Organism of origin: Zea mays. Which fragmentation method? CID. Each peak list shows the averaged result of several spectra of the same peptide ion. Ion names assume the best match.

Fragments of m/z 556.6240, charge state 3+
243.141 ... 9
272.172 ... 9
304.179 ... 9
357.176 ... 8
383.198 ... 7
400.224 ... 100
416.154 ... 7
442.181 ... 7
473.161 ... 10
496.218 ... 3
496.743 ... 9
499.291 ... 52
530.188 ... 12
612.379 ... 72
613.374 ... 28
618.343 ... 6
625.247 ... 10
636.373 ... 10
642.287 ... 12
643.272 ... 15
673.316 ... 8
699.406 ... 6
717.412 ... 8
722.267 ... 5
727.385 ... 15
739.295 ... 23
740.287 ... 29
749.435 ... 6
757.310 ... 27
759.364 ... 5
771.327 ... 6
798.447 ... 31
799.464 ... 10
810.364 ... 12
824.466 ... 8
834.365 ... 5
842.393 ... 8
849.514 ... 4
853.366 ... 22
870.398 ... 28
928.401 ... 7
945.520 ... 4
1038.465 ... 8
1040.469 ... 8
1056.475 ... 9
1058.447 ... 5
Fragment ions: 400.224 (y4), 612.379 (y6), 499.291 (y5), 798.447 (y7), 740.287 (b7-17), 870.398 (b8), 613.374 (y6+i), 757.310 (b7), 739.295 (b7-18), 853.366 (b8-17), 642.287 (b6), 799.464 (y7+i), 625.247 (b6-17), 473.161 (PMED internal), 1056.475 (b9), 1038.465 (b9-18), 842.393 (a8), 383.198 (y4-17), 496.218 (b5-17)
Proposed peptide: QVGPMEDLWLVPAGR [90%]
PTMs: none; Monoisotopic mass: 1666.8501 Da